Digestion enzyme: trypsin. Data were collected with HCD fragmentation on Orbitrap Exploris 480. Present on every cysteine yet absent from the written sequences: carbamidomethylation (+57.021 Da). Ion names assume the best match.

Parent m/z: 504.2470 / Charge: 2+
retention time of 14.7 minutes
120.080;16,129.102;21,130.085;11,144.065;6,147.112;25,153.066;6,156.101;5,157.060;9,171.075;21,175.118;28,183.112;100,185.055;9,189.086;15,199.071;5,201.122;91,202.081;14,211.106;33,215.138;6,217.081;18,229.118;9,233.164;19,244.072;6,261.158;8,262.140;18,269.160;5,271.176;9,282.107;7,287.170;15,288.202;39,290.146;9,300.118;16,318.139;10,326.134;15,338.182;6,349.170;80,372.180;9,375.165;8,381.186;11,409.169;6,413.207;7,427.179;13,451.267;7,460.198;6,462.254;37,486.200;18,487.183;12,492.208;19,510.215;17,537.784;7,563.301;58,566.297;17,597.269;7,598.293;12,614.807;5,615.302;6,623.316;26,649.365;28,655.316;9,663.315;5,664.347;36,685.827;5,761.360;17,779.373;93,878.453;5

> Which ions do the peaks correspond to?
ion	m/z
y1	147.112
y2	262.140
y3	349.170
y4	462.254
y5	563.301
y6	664.347
y7	779.373
b2	229.118
y1-H2O	129.102
y1-NH3	130.085
y7-H2O	761.360
y7-H2O++	381.186
b2-H2O	211.106
b3-H2O	326.134
b4-H2O	427.179
a2	201.122
internal DT-CO	189.086
internal DT-H2O	199.071
internal TI	215.138
internal DT	217.081

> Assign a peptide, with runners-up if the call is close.
1) EVDTTISDK 99%

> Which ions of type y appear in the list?
y1, y2, y3, y4, y5, y6 and y7.

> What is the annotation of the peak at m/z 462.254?
The identity of the m/z 462.254 peak is y4: the last 4 residues (ISDK), charge 1+.